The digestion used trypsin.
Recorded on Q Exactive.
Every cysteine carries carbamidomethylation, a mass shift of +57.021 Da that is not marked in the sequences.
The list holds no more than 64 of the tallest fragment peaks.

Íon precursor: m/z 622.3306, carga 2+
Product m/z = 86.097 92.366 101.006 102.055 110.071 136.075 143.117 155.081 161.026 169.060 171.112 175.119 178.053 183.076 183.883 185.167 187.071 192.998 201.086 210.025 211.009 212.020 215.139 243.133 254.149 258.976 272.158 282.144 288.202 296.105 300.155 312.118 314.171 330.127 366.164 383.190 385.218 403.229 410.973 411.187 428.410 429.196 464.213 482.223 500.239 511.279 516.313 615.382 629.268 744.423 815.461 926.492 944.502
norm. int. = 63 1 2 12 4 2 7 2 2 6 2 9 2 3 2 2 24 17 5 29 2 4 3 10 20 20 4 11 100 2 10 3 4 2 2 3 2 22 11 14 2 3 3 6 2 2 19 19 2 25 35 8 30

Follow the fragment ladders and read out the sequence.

The precursor has m/z 622.3306 and charge 2+, which gives a neutral mass of 1242.647 Da.

y series, reading in from the C-terminus, initial value water plus a proton (19.018):
y1 175.119: +156.101 = R
y2 288.202: +113.083 = L/I
y3 403.229: +115.027 = tentatively D
y4 516.313: +113.084 = L/I
y5 615.382: +99.069 = V
y6 744.423: +129.041 = E
y7 815.461: +71.038 = A
y8 944.502: +129.041 = E
Delta mass, final y ion to intact peptide (MH+): 299.15 = perhaps L/I + W (order unknown)

Reading from the N-terminal end, the b series starts at a proton (1.007):
b 187.071: +186.064 = perhaps W, or A + D, or E + G (order unknown)
b 300.155: +113.084 = L/I
b 429.196: +129.041 = E
b 500.239: +71.043 = A

Reading, N- to C-terminus: <gap 186.064>LEAEVL<gap 115.027>LR (unresolved stretches are given as masses). Read L as L or I.

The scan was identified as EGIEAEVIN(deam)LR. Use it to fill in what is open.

186.064: EG, 186.064 by calculation
115.027: N(deam), 115.027 by calculation
The whole peptide comes to 1242.646 Da, against 1242.647 measured.

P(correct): 99%
Identified fragments: 86.097 -> imm(L/I), 102.055 -> a1, 143.117 -> int GI-CO, 169.060 -> b2-H2O, 171.112 -> int GI, 175.119 -> y1, 183.076 -> int EA-H2O, 187.071 -> b2, 201.086 -> int EA, 215.139 -> int IE-CO, 243.133 -> int IE, 272.158 -> a3, 282.144 -> b3-H2O, 288.202 -> y2, 300.155 -> b3, 312.118 -> int EAE-H2O, 314.171 -> int IEA, 330.127 -> int EAE, 385.218 -> y3-H2O, 403.229 -> y3, 411.187 -> b4-H2O, 429.196 -> b4, 482.223 -> b5-H2O, 500.239 -> b5, 516.313 -> y4, 615.382 -> y5, 744.423 -> y6, 815.461 -> y7, 926.492 -> y8-H2O, 944.502 -> y8